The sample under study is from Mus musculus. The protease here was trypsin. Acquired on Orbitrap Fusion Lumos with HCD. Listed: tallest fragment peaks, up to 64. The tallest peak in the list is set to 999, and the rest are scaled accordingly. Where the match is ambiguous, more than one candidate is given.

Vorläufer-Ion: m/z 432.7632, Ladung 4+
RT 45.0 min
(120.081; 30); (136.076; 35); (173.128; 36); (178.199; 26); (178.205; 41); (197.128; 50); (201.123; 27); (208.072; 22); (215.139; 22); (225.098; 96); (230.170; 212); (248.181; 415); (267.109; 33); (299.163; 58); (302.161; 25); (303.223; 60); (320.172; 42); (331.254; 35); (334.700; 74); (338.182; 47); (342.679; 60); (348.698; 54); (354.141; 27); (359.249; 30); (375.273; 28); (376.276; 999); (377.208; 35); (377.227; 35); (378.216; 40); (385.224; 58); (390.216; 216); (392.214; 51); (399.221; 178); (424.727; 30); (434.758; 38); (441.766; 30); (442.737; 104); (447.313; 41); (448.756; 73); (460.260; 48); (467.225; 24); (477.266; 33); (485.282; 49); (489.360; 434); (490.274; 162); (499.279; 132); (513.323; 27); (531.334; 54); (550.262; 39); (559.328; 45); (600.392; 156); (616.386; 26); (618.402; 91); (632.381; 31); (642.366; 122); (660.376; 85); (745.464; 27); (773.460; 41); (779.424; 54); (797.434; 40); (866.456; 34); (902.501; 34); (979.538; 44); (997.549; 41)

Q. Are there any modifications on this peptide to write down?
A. Yes. On the peptide: a TMT 6/10/11-plex tag on the N-terminus and a TMT 6/10/11-plex tag on K11.

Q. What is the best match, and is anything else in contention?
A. (tmt)-LSHETVTIELK(tmt)
How sure: 99%

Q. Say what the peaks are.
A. 376.276 is y1, 489.360 is y2, 390.216 is b5-H2O++, 230.170 is cleaved tag, 399.221 is b5++, 490.274 is b7-H2O++, 600.392 is y3-H2O, 499.279 is b7++, 225.098 is int SH, 618.402 is y3, 448.756 is b6++, 779.424 is b5-H2O, 348.698 is b4++, 197.128 is int TI-H2O, 979.538 is b7-H2O, 997.549 is b7, 797.434 is b5, 173.128 is int TV-CO, 267.109 is int HE, 359.249 is y1-NH3, 354.141 is int SHE, 201.123 is int TV, 467.225 is int HETV, 215.139 is int TI

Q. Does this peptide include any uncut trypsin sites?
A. Missed sites: 0.

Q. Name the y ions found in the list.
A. y1, y2 and y3.

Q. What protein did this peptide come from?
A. Small nuclear ribonucleoprotein Sm D1 (Snrpd1, P62315), residues 10 to 20.

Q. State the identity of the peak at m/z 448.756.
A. m/z 448.756 is b6++: the first 6 residues (LSHETV), charge 2+.